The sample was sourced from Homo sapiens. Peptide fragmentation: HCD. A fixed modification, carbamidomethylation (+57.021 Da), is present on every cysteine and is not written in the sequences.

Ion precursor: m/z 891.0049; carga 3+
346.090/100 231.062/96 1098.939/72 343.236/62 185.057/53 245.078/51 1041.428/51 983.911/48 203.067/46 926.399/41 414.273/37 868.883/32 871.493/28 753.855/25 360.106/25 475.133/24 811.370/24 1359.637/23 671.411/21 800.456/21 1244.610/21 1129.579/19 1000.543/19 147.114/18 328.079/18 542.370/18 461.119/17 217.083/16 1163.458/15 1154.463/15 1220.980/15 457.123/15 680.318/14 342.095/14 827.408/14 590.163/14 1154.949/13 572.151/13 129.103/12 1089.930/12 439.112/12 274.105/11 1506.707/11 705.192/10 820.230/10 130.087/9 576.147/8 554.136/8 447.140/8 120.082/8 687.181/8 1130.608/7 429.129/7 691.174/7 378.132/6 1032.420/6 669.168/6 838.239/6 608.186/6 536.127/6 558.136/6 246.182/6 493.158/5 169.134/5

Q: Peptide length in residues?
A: Peptide length = 23 residues.

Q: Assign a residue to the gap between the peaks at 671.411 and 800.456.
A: Taking the difference yields 129.045, in agreement with glutamate (E), residue mass 129.043.

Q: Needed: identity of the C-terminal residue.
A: Lysine, written K.

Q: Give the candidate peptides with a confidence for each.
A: DDDEDDDDDDFDDEEAEEKAPVK
Probability correct: 99%

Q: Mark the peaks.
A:
b3	346.090
b2	231.062
y19^2	1098.939
y3	343.236
int DE	245.078
y18^2	1041.428
y17^2	983.911
a2	203.067
y16^2	926.399
y4	414.273
y15^2	868.883
y8	871.493
y13^2	753.855
int DDE	360.106
b4	475.133
y14^2	811.370
y12	1359.637
y6	671.411
y7	800.456
y11	1244.610
y10	1129.579
y9	1000.543
y1	147.114
b3-18	328.079
y5	542.370
int DDDD	461.119
int DE-28	217.083
y20^2	1163.458
y20-18^2	1154.463
y21^2	1220.980
b4-18	457.123
y12^2	680.318
int DDE-18	342.095
b5	590.163
y20-17^2	1154.949
b5-18	572.151
y1-18	129.103
y19-18^2	1089.930
y13	1506.707
b6	705.192
y1-17	130.087
a4	447.140
F immonium	120.082
b6-18	687.181
int DDF	378.132
y18-18^2	1032.420
y2	246.182
int DDDF	493.158